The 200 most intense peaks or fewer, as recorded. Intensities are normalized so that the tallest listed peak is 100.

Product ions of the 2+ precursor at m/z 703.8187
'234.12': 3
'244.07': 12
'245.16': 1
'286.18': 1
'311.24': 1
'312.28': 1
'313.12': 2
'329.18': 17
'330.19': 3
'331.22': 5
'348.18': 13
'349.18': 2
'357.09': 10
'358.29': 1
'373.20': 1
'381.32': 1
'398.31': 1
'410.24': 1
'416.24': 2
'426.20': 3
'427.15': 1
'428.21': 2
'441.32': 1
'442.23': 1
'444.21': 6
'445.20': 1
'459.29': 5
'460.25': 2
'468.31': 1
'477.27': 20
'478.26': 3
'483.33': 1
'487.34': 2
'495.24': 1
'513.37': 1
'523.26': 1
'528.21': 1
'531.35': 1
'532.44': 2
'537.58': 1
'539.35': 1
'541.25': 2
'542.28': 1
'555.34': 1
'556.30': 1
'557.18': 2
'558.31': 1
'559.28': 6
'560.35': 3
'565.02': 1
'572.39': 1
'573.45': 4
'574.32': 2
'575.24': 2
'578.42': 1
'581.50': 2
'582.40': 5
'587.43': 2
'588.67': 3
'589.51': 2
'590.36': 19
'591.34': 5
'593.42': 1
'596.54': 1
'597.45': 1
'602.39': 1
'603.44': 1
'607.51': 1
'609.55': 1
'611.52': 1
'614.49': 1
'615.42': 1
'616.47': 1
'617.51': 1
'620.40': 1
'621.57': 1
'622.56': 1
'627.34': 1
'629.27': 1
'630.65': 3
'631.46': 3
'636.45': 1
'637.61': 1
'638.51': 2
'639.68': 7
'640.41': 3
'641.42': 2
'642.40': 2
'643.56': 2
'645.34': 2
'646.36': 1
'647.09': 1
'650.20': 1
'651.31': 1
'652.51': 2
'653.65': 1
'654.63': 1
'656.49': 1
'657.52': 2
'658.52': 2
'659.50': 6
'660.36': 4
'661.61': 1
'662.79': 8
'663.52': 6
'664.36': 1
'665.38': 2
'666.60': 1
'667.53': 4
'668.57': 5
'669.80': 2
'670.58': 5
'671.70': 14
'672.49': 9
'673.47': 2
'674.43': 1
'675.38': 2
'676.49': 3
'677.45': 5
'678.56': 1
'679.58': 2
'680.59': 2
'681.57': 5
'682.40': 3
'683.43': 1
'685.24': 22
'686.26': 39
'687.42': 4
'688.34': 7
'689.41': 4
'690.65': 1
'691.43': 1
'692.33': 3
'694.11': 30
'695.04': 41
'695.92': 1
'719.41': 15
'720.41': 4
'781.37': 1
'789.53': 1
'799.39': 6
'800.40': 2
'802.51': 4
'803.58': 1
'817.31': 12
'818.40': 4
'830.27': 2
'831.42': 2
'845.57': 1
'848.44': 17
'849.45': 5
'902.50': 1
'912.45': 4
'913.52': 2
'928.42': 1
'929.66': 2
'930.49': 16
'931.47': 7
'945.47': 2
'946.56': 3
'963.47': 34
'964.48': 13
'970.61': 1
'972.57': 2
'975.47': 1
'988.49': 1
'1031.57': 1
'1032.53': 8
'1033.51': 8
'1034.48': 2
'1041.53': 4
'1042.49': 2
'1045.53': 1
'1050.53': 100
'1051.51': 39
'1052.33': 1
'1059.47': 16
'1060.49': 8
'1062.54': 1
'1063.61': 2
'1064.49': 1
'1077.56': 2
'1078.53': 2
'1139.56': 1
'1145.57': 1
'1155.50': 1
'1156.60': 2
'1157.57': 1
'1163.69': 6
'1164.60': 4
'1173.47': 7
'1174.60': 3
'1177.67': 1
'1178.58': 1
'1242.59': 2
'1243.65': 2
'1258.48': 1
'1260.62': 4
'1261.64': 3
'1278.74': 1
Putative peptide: AGDISDEELENSK (99%)
Modified residues: none; Chemical formula: C56H91N15O27; Calculated monoisotopic mass: 1405.6209 Da; Matched intensity: 56%; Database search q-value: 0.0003; Taxon: Clostridioides difficile
What each peak is:
1050.53 y9
695.04 parent-H2O^2
1051.51 y9 isotope
963.47 y8
477.27 y4
590.36 y5
329.18 a4
848.44 y7
930.49 b9
1059.47 b10
719.41 y6
348.18 y3
964.48 y8 isotope
244.07 b3
817.31 b8
357.09 b4
1032.53 y9-H2O
1060.49 b10 isotope
688.34 b7
1173.47 b11
931.47 b9 isotope
444.21 b5
559.28 b6
799.39 b8-H2O
459.29 y4-H2O
849.45 y7 isotope
331.22 y3-NH3
591.34 y5 isotope
720.41 y6 isotope
818.40 b8 isotope
912.45 b9-H2O
1041.53 b10-H2O
478.26 y4 isotope
1174.60 b11 isotope
234.12 y2
426.20 b5-H2O
560.35 b6 isotope
945.47 y8-H2O
541.25 b6-H2O
1042.49 b10-H2O isotope
800.40 b8-H2O isotope
913.52 b9-H2O isotope
445.20 b5 isotope
542.28 b6-H2O isotope
427.15 b5-H2O isotope

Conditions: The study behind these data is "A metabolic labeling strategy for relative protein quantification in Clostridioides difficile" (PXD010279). The analysed material came from Clostridioides difficile 630. The protease used was trypsin. Measured on LTQ Orbitrap Velos (CID). Fragment m/z values are accurate only to about 0.5.